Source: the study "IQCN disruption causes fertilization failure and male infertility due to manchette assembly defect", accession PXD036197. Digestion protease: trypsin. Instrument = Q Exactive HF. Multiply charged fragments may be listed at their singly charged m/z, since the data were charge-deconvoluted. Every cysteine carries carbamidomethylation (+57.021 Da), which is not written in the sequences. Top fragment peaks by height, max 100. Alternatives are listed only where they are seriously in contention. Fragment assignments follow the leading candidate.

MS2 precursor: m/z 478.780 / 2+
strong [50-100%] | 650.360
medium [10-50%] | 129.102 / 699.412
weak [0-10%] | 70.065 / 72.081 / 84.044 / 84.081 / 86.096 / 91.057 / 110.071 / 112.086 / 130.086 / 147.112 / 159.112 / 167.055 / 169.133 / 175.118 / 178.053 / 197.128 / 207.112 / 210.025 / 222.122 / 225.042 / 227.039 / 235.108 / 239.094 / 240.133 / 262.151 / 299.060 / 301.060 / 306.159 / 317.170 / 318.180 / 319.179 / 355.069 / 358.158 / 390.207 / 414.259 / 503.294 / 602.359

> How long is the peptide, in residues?
Peptide length = 8 residues.

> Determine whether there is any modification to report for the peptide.
No, nothing to report.

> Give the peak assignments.
immonium P = 70.065 | immonium V = 72.081 | immonium E-H2O = 84.044 | immonium K-NH3 = 84.081 | immonium L/I = 86.096 | immonium R-NH3 = 112.086 | y1 = 175.118 | b2-H2O = 240.133 | y2 = 262.151 | y3 = 390.207 | y7^2+ = 414.259 | y4 = 503.294 | y5 = 602.359 | y6 = 699.412

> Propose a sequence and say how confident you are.
EKPVLQSR (0.99)

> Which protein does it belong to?
Capping protein-inhibiting regulator of actin dynamics (Cracd, Q5PR69), residues 1121 to 1128.

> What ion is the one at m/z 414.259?
m/z 414.259 is y7^2+: the last 7 residues (KPVLQSR), charge 2+.

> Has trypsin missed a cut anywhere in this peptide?
Missed sites: 0.